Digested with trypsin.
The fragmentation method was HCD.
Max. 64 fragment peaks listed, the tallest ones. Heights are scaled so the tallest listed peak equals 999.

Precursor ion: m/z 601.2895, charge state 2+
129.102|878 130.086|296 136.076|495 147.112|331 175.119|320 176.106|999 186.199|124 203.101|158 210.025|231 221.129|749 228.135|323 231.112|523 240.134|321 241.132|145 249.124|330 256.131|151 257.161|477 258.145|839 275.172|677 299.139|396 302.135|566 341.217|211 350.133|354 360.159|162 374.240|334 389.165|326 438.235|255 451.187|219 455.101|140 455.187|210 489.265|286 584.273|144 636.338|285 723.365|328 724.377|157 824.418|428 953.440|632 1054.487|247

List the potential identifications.
FTETSFDVQK
How sure: near certain, 99%

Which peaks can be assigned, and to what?
147.112 = y1, 275.172 = y2, 374.240 = y3, 489.265 = y4, 636.338 = y5, 723.365 = y6, 824.418 = y7, 953.440 = y8, 1054.487 = y9, 249.124 = b2, 129.102 = y1-H2O, 130.086 = y1-NH3, 257.161 = y2-H2O, 258.145 = y2-NH3, 231.112 = b2-H2O, 360.159 = b3-H2O, 221.129 = a2, 228.135 = VQ internal, 350.133 = SFD internal

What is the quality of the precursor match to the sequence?
m/z (calc) = 601.2904; error = -1.5 ppm.

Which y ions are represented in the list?
y1, y2, y3, y4, y5, y6, y7, y8 and y9.

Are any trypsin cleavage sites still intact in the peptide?
The peptide contains none.